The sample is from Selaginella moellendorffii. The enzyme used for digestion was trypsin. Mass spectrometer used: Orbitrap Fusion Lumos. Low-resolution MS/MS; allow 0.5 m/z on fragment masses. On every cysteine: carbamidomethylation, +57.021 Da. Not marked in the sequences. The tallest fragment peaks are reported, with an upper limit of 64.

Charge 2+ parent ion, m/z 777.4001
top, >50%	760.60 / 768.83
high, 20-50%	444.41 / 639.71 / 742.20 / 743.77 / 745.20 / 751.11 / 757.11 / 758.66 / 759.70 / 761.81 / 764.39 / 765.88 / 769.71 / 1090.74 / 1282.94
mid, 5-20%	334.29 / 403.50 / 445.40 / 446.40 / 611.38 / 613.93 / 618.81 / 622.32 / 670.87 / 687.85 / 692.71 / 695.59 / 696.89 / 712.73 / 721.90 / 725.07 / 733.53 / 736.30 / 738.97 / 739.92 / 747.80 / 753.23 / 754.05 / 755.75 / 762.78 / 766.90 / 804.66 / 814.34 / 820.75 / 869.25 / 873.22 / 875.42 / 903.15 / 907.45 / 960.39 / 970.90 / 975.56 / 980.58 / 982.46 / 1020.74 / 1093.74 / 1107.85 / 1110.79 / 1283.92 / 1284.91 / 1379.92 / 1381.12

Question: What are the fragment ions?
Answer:
  334.29 b3
  444.41 y3
  639.71 y12++
  733.53 y6
  768.83 prec-H2O++
  820.75 y7
  1020.74 y9
  1090.74 y10-NH3
  1107.85 y10
  1110.79 b11
  1379.92 b13

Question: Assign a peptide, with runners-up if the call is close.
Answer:
- YLGLSEASSSDIRR, 0.99